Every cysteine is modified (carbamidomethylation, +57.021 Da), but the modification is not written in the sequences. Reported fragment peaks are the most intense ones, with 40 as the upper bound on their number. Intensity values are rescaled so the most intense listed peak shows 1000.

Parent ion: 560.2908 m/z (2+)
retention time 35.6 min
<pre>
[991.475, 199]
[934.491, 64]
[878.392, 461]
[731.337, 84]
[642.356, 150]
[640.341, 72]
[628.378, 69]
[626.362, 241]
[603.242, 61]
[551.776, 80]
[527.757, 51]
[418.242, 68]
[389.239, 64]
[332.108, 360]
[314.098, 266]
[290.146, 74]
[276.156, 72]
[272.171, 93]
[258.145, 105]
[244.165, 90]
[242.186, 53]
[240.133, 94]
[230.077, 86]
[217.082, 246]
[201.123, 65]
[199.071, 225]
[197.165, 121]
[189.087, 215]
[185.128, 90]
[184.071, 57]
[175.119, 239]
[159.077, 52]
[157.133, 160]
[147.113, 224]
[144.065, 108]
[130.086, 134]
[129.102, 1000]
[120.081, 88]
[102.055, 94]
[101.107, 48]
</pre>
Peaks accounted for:
m/z 147.113: y1 +K
m/z 276.156: y2 +E
m/z 389.239: y3 +I
m/z 878.392: y8
m/z 991.475: y9 +I
m/z 242.186: b2 +KI
m/z 731.337: b7
m/z 129.102: y1-H2O
m/z 130.086: y1-NH3
m/z 258.145: y2-H2O
m/z 101.107: a1
m/z 551.776: precursor-NH3++
m/z 102.055: immonium E
Peptide candidates:
- KIGAMDDIEK, 0.99
Mods: none
Formula: C47H82N12O17S
Calculated mass: 1118.5642 Da
Precursor mass error: +2.6 ppm
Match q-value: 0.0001
From protein: Large ribosomal subunit protein uL4 C-terminal domain-containing protein (AXG93_2779s1090, A0A176W4M1)
Protein positions: 174-183
Species: Marchantia polymorpha
Order not fixed by the main ion series: G3-D7

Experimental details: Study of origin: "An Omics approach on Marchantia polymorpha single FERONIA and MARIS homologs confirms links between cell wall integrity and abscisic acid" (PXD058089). Biological source: Marchantia polymorpha. Sample conditions: run type: fraction series; material: thallus with rhizoids; pooled conditions: Tak-1, Tak-2, Mpfer-1, Mpmri-1; extract: strong cation exchange fractionation; fraction: SCX fraction 6. Enzymatic digestion was performed using trypsin. Peptides were fragmented with HCD and the spectra were recorded on Q Exactive Plus.